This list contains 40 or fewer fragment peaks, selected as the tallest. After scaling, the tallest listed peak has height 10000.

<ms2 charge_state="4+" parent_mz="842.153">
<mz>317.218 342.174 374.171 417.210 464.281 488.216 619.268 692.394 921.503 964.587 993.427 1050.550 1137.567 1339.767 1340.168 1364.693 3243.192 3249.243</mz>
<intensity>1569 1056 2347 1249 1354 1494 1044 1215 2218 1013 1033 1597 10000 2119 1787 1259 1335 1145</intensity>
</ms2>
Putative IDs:
  AYSLDSSFLSAIEEDPFENLSETQDLFVAK [possible]
Neutral mass: 3364.583 Da
Ions assigned:
* 317.22 = y3
* 374.17 = int. PFE
* 417.21 = b4-H2O
* 464.28 = y4
* 619.27 = b6-H2O
* 692.39 = y6
* 921.50 = y8
* 1050.55 = y9
* 1137.57 = y10
* 1364.69 = y12

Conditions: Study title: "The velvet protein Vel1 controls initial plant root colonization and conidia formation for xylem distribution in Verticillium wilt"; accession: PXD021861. The sample under study is from Verticillium dahliae JR2. Recorded for this sample: strain: JR2; material: mycelium; medium: potato dextrose medium; time: 72 h growth; extract: GFP-Trap affinity pull-down. Proteins were proteolysed with trypsin. MS used: Q Exactive HF. Processing: isotope clusters collapsed and converted to charge 1; other peaks left as measured.